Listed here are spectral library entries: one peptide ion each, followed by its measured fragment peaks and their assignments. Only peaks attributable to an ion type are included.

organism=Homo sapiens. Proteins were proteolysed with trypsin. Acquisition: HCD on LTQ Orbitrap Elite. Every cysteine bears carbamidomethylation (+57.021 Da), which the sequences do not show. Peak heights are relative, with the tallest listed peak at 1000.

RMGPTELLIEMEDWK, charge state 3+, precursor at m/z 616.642
129.102 | 162 y1-H2O
130.086 | 42 y1-NH3
147.113 | 132 y1
159.092 | 151 W immonium
199.180 | 112 int(LL-CO)
215.138 | 56 int(EL-CO)
227.175 | 53 int(LL)
243.077 | 31 int(EM-H2O)
243.134 | 118 int(EL)
245.077 | 47 int(ED)
261.089 | 28 int(EM)
263.135 | 39 b5-H2O²⁺
316.163 | 37 y2-NH3
327.654 | 73 b6-H2O²⁺
333.192 | 359 y2
345.170 | 28 b3
376.116 | 99 int(MED)
393.204 | 46 b7²⁺
448.219 | 148 y3
505.161 | 42 int(EMED)
525.257 | 80 b5-H2O
543.265 | 83 b5
559.247 | 29 y4-H2O
577.261 | 119 y4
644.317 | 125 y10-H2O²⁺
672.313 | 1000 b6
708.300 | 289 y5
757.400 | 188 a7
785.397 | 737 b7
819.326 | 92 y6-H2O
837.343 | 436 y6
870.486 | 218 a8
898.481 | 459 b8
950.430 | 330 y7
1011.560 | 48 b9
1063.515 | 96 y8
ID confidence: 0.99

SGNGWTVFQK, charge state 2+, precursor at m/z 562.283
120.081 | 472 F immonium
129.102 | 761 y1-H2O
130.086 | 316 y1-NH3
145.060 | 359 b2
147.113 | 813 y1
159.092 | 297 W immonium
257.161 | 250 y2-H2O
258.144 | 335 y2-NH3
259.105 | 148 b3
275.171 | 315 y2
316.122 | 163 b4
422.240 | 786 y3
485.178 | 75 b5-NH3
521.307 | 321 y4
622.357 | 1000 y5
808.434 | 259 y6
865.456 | 377 y7
1019.494 | 79 y9-NH3
ID confidence: 0.99

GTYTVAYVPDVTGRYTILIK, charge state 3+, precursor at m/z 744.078
129.102 | 235 y1-H2O
130.086 | 120 y1-NH3
131.081 | 40 a2
136.076 | 1000 Y immonium
147.113 | 257 y1
159.076 | 60 b2
173.128 | 97 int(TV-CO)
201.123 | 63 int(TV)
207.113 | 140 int(AY-CO)
213.086 | 42 int(PD)
235.107 | 268 int(AY)
235.144 | 113 int(YV-CO)
237.122 | 111 int(TY-CO)
247.108 | 129 int(TY-H2O)
260.196 | 133 y2
263.139 | 37 int(YV)
265.118 | 95 int(TY)
272.160 | 51 int(TVA)
304.130 | 137 b3-H2O
312.155 | 48 int(VPD)
334.177 | 176 int(VAY)
373.279 | 94 y3
405.177 | 249 b4-H2O
423.186 | 101 b4
435.220 | 56 int(YTVA)
504.244 | 102 b5-H2O
575.289 | 38 b6-H2O
582.359 | 58 y10²⁺
688.401 | 576 y12²⁺
737.935 | 165 y13²⁺
819.473 | 113 y14²⁺
819.972 | 136 y14²⁺ 13C
854.983 | 237 y15²⁺
904.516 | 61 y16²⁺
955.031 | 38 y17²⁺
1163.712 | 58 y10
1278.735 | 50 y11
1375.796 | 603 y12
ID confidence: 0.99

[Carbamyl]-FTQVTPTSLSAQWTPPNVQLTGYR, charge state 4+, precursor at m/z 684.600
120.081 | 225 F immonium
159.091 | 426 W immonium
163.086 | 320 a1
171.112 | 81 int(TP-CO)
191.081 | 159 b1
199.107 | 79 int(TP)
201.123 | 75 int(VT)
212.103 | 72 int(PN)
215.138 | 86 int(LT)
228.134 | 85 int(QV)
230.114 | 114 int(TQ)
287.134 | 72 int(SAQ)
288.135 | 74 int(WT)
292.130 | 82 b2
309.154 | 178 int(PPN)
395.201 | 151 y3
402.175 | 164 b3-H2O
408.225 | 70 int(PPNV)
420.187 | 85 b3
496.250 | 329 y4
519.256 | 79 b4
524.275 | 135 y9²⁺
536.281 | 117 int(PPNVQ)
564.295 | 141 y10-NH3²⁺
572.809 | 1000 y10²⁺
609.335 | 471 y5
620.306 | 87 b5
707.864 | 85 y12-NH3²⁺
737.392 | 303 y6
800.399 | 249 b7-H2O
836.460 | 115 y7
950.502 | 93 y8
1047.549 | 318 y9
1127.582 | 69 y10-NH3
1144.605 | 508 y10
1245.655 | 85 y11
ID confidence: 0.90